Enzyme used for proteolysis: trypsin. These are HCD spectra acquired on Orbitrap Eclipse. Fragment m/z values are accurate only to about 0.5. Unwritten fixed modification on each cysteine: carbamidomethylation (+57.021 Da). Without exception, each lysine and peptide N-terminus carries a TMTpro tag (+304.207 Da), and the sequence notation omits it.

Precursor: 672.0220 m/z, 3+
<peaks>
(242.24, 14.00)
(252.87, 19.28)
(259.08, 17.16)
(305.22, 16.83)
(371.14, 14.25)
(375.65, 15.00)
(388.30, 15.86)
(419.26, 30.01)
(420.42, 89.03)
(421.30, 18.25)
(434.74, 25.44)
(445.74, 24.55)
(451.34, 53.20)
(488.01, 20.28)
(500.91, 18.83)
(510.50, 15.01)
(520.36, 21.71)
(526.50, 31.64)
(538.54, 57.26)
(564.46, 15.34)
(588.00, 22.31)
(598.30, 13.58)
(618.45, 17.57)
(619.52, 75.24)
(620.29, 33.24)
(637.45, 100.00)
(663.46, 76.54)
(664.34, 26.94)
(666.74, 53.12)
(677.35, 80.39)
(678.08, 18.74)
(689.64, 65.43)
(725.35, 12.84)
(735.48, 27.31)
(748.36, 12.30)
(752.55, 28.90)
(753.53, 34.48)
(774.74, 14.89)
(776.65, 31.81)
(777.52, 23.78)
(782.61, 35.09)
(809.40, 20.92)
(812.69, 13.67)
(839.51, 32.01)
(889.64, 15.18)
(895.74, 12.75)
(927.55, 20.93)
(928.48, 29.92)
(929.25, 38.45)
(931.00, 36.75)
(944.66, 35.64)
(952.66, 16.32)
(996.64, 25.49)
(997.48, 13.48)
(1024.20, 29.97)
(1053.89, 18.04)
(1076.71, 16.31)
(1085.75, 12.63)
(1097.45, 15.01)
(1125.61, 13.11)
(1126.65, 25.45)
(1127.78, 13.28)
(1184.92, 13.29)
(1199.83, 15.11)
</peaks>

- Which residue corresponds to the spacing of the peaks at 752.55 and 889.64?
  That is a gap of 137.09, so it matches histidine (H) (residue mass 137.06).

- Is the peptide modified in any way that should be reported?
  No, there is none to report.

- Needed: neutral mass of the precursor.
  That works out to 2013.044 Da: (m/z − 1.00728) × 3.

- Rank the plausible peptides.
  DGWLYGEHDVSK - 99%

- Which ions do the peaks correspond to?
  y3 (637.45), b1 (420.42), b3 (663.46), b9²⁺ (689.64), y2 or y7²⁺ (538.54), y1 (451.34), b11²⁺ (782.61), b4 (776.65), y4 (752.55), y4-NH3 (735.48), b3 M+1 (664.34), b6 (996.64), y2-H2O (520.36), b1 M+1 (421.30), y5 (889.64), b6 M+1 (997.48), b7 (1125.61)

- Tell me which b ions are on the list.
  b1, b3, b4, b6, b7, b9 and b11.

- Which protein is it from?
  BAR/IMD domain-containing adapter protein 2-like 1 (BAIAP2L1, Q9UHR4), residues 376 to 387.